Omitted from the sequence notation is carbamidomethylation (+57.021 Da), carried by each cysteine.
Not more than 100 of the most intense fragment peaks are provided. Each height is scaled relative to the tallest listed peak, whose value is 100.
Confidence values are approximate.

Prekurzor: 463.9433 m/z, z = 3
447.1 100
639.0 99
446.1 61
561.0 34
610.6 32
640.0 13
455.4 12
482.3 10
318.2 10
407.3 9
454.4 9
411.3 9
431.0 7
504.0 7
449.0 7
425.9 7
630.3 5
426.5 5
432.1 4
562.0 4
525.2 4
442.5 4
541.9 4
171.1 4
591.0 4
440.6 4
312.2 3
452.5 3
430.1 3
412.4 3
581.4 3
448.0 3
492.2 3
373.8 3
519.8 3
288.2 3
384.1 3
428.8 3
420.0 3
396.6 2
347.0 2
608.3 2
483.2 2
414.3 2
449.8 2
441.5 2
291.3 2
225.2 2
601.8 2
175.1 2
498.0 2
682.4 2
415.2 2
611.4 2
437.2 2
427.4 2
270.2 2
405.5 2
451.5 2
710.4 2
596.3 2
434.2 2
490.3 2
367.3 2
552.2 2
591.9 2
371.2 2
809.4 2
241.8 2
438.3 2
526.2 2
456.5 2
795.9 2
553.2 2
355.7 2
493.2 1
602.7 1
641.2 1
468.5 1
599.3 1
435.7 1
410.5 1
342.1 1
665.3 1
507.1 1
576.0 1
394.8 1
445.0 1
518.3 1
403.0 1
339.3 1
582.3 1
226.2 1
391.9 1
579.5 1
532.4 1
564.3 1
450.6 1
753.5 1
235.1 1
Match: IGVNAPKEVAVHR - high
PTMs: none
Molecular formula: C61H104N20O17
Bonds covered: 10 of 12
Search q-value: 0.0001
Observed mass: 1388.808 Da
Stretches of unproven order: P6-E8
Peak annotations: 175.1 -> y1, 312.2 -> y2, 411.3 -> y3, 482.3 -> y4, 581.4 -> y5, 504.0 -> y9++, 561.0 -> y10++, 610.6 -> y11++, 407.3 -> y11+++, 639.0 -> y12++, 171.1 -> b2, 270.2 -> b3, 384.1 -> b4, 455.4 -> b5, 412.4 -> y3 iso1, 456.5 -> b5 iso1, 483.2 -> y4 iso1, 582.3 -> y5 iso1

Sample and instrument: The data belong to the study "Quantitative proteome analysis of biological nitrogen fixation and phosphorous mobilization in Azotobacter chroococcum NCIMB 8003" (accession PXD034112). For digestion, trypsin was used. Setup: Orbitrap Fusion, CID. The fragment scans are low resolution (about ±0.5 m/z).